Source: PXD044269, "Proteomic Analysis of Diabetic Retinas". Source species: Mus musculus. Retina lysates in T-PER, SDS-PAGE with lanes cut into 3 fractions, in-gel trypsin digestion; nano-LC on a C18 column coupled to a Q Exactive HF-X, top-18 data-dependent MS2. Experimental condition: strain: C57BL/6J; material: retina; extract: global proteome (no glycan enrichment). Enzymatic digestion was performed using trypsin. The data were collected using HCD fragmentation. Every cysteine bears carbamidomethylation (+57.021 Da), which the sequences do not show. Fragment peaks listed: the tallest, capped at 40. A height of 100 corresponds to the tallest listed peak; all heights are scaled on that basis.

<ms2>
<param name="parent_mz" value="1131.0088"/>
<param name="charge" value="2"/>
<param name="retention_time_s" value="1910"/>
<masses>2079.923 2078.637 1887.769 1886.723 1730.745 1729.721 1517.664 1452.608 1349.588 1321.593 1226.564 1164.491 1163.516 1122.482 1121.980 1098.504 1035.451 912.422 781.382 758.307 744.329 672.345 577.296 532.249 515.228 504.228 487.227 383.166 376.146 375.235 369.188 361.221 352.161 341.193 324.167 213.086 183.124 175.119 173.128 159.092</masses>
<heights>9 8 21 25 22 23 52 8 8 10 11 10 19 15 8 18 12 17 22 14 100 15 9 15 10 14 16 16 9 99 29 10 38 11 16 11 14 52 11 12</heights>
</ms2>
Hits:
#1 [Delta:H(2)C(2)]-RGEYPDYQQWMGFSDSIR (90%)
Modified residues: an acetaldehyde adduct on the N-terminus
Cleavages seen: 11 of 17
Fragment ions: b6 (744.329), y3 (375.235), y1 (175.119), b3-NH3 (352.161), b3 (369.188), y7 (781.382), b9 (1163.516), y9 (1098.504), y8 (912.422), b4 (532.249), precursor-NH3 2+ (1122.482), b1 (183.124), b8 (1035.451), imm W (159.092), y10 (1226.564), internal-PD (213.086), a3 (341.193), b4-NH3 (515.228), a10 (1321.593), y5 (577.296), b10 (1349.588)